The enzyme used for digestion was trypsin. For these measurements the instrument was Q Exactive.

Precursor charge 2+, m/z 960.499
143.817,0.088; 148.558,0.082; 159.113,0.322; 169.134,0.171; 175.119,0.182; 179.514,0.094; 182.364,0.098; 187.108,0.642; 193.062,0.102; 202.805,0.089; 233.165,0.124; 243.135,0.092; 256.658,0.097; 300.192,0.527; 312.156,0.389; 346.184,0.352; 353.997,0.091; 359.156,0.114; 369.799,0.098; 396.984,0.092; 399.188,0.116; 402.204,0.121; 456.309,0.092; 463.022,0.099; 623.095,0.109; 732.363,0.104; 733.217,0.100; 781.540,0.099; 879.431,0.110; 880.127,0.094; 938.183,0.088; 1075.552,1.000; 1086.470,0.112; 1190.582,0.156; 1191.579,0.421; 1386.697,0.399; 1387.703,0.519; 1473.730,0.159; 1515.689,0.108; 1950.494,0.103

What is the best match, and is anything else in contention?
SVIFSPVDPVFASLDGNR, probability 99%

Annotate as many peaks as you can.
159.113 -> a2, 175.119 -> y1, 187.108 -> b2, 300.192 -> b3, 312.156 -> internal-PVD, 346.184 -> y3, 399.188 -> internal-SPVD, 732.363 -> y7, 879.431 -> y8, 1075.552 -> y10, 1190.582 -> y11, 1386.697 -> y13, 1387.703 -> y13 iso1, 1473.730 -> y14

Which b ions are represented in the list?
b2 and b3.

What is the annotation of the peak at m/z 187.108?
m/z 187.108 is labelled b2, which refers to the first 2 residues (SV), charge 1+.

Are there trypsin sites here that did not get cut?
No missed cleavages.

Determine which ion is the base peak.
Assignment for m/z 1075.552: y10, i.e. the last 10 residues (PVFASLDGNR), charge 1+.